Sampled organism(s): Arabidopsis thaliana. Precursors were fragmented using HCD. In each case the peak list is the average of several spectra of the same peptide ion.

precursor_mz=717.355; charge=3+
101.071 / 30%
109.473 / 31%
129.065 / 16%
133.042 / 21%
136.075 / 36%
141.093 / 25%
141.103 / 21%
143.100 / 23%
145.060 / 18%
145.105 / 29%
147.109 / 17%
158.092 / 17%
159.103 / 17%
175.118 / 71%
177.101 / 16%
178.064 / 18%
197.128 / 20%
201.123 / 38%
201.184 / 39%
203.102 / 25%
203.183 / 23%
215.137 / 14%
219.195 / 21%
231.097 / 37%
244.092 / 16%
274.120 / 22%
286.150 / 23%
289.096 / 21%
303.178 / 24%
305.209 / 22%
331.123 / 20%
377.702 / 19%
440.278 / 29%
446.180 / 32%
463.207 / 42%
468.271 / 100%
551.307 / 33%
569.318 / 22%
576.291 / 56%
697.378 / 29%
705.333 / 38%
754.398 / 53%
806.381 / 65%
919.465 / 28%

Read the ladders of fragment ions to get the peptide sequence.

The neutral mass of the precursor (m/z 717.355, 3+) is 2149.043 Da.

The y series is read from the C-terminus and starts from water plus a proton (19.018):
y1 175.118: +156.100 = R
y2 303.178: +128.060 = Q
y 463.207: +160.029 = a gap that may be C + G (this step gives no order)
y 576.291: +113.084 = L/I
y 705.333: +129.042 = E
y 806.381: +101.048 = T
y 919.465: +113.084 = L/I
Last y ion to whole peptide (MH+): 1230.59 = an open gap

b ions in order from the N-terminus, measured from a proton (1.007):
b1 468.271: +467.264 = Y with the terminal +304.21
b2 569.318: +101.047 = T
b3 697.378: +128.060 = Q
b4 754.398: +57.020 = G

From b 754.398, y 919.465 and the neutral mass: 477.19 = an open gap

From these steps alone: [iTRAQ8plex]-YTQG[gap 477.19]LTEL[gap 160.029]QR. Each L may be isoleucine.

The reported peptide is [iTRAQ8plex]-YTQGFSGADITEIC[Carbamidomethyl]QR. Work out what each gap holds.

The gap of 477.19 is FSGAD, calculated 477.186.
The gap of 160.029 is C[Carbamidomethyl], calculated 160.031.
Its calculated mass is 2149.042 Da, and the precursor gives 2149.043.

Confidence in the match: 99%
Peak identities: 175.118 -> y1, 303.178 -> y2, 463.207 -> y3, 576.291 -> y4, 705.333 -> y5, 806.381 -> y6, 919.465 -> y7, 468.271 -> b1, 569.318 -> b2, 697.378 -> b3, 754.398 -> b4, 158.092 -> y1-NH3, 286.150 -> y2-NH3, 446.180 -> y3-NH3, 551.307 -> b2-H2O, 440.278 -> a1, 129.065 -> GA internal, 145.060 -> SG internal, 197.128 -> IT-H2O internal, 203.102 -> TE-CO internal, 215.137 -> IT internal, 231.097 -> TE internal, 244.092 -> GAD internal, 274.120 -> IC[Carbamidomethyl] internal, 289.096 -> C[Carbamidomethyl]Q internal, 331.123 -> SGAD internal, 101.071 -> imm Q, 133.042 -> imm C(cam), 136.075 -> imm Y, 305.209 -> cleaved tag